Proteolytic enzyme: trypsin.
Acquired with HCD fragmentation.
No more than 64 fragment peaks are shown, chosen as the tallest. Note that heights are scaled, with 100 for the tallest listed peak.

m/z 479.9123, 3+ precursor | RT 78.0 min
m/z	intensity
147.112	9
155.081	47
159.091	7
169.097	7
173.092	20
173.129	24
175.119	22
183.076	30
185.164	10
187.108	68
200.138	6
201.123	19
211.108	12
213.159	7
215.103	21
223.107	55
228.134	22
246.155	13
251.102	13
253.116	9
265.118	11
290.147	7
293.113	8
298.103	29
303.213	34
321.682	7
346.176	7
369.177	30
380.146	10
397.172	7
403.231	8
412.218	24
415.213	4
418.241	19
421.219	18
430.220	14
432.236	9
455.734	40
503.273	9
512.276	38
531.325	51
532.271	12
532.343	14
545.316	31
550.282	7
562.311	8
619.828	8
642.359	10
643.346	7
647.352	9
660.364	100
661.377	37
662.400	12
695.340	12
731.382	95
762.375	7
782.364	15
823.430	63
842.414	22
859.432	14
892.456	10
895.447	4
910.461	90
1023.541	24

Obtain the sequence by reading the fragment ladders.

Precursor record: m/z 479.9123 | charge 3+ | neutral mass 1436.715 Da.

Take water plus a proton (19.018) as the start and read the y series from the C-terminus:
y1 147.112: +128.094 = K
y2 303.213: +156.101 = R
y3 418.241: +115.028 = D
y4 531.325: +113.084 = L/I
y5 660.364: +129.039 = E
y6 823.430: +163.066 = Y
y7 910.461: +87.031 = S
y8 1023.541: +113.080 = L/I
Spacing between the final y ion and MH+: 414.18 = residues left unassigned

The steps fix (414.18 Da)LSYELDRK, where a mass stands for residues that they leave open. Read L as L or I.

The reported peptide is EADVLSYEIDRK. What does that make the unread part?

414.18 Da is EADV, whose residues add up to 414.175.
Its calculated mass is 1436.715 Da, and the precursor gives 1436.715.

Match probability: 99%
What each peak is: 147.112 y(1) | 173.092 a(2) | 173.129 int. LS-CO | 183.076 b(2)-H2O | 185.164 int. VL-CO | 187.108 int. DV-CO | 201.123 int. LS | 213.159 int. VL | 215.103 int. DV | 223.107 int. SY-CO | 251.102 int. SY | 265.118 int. YE-CO | 293.113 int. YE | 298.103 b(3)-H2O | 303.213 y(2) | 321.682 y(5)-H2O++ | 380.146 int. SYE | 397.172 b(4)-H2O | 412.218 y(6)++ | 418.241 y(3) | 455.734 y(7)++ | 503.273 y(8)-H2O++ | 512.276 y(8)++ | 531.325 y(4) | 642.359 y(5)-H2O | 643.346 y(5)-NH3 | 660.364 y(5) | 823.430 y(6) | 892.456 y(7)-H2O | 910.461 y(7) | 1023.541 y(8)